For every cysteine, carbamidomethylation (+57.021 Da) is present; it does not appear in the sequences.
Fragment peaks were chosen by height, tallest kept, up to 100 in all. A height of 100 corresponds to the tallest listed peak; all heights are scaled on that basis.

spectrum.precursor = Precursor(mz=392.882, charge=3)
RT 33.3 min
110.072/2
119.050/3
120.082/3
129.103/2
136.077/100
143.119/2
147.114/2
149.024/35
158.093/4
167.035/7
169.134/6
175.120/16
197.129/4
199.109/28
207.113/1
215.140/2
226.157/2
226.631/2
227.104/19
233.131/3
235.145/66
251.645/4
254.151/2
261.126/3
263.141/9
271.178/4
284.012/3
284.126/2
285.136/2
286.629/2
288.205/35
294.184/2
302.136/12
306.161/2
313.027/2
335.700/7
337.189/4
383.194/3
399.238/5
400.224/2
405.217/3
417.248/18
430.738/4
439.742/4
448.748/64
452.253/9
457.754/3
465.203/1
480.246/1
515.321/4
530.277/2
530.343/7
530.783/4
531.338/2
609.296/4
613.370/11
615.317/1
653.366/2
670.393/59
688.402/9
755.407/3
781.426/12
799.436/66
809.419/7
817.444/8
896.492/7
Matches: {"VYPEGTLELR": "99%"}
Elemental formula: C53H85N13O17 | Species: Homo sapiens
Peaks accounted for: 136.077 -> immonium Y | 158.093 -> y1-NH3 | 175.120 -> y1 | 197.129 -> int(TL-H2O) | 199.109 -> int(PE-CO) | 215.140 -> int(TL) | 227.104 -> int(PE) | 233.131 -> int(YP-CO) | 235.145 -> a2 | 261.126 -> int(YP) | 263.141 -> b2 | 271.178 -> y2-NH3 | 284.126 -> int(PEG) | 288.205 -> y2 | 335.700 -> y6-H2O^2 | 399.238 -> y3-H2O | 400.224 -> y3-NH3 | 417.248 -> y3 | 448.748 -> y8-H2O^2 | 457.754 -> y8^2 | 530.277 -> y9-H2O^2 | 613.370 -> y5-H2O | 670.393 -> y6-H2O | 688.402 -> y6 | 799.436 -> y7-H2O | 817.444 -> y7 | 896.492 -> y8-H2O

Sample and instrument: organism=Homo sapiens. Peptides were produced with trypsin as the protease. The method of fragmentation was HCD.